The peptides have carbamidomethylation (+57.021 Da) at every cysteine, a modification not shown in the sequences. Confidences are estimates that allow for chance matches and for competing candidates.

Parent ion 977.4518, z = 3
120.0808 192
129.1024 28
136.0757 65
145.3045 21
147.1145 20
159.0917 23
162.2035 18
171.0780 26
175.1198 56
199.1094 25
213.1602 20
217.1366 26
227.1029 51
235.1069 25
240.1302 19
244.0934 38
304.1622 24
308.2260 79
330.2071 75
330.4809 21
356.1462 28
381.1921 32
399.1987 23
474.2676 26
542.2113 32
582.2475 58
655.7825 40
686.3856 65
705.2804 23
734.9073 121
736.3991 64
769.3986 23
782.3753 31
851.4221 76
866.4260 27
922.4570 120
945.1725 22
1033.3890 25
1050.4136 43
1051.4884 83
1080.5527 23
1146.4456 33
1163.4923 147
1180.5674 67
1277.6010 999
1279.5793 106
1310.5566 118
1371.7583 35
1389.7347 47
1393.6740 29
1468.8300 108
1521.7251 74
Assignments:
mz,ion
1277.60,y11
120.08,imm. F
1163.49,b11
922.46,y8
1310.56,b12
851.42,y7
1521.73,y13
1180.57,y10
136.08,imm. Y
736.40,y6
175.12,y1
227.10,int PE
1050.41,b10
244.09,b2
1146.45,b11-NH3
542.21,int PEEAD
356.15,int PEE
474.27,y4
235.11,int AY
1033.39,b10-NH3
199.11,int PE-CO
304.16,y2
Possible sequences:
1. NEGEGAYEAELFVMIPEEADYVGIER (confidence 0.99)
PTMs: none
Bond coverage: 13 of 25
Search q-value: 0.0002
Species: Homo sapiens
Precursor neutral mass: 2929.334 Da

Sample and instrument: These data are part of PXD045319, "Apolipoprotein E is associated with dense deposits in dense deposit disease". Source species: Homo sapiens. Conditions of this sample: material: laser-microdissected glomeruli (FFPE kidney biopsy). Proteins were subjected to digestion with trypsin.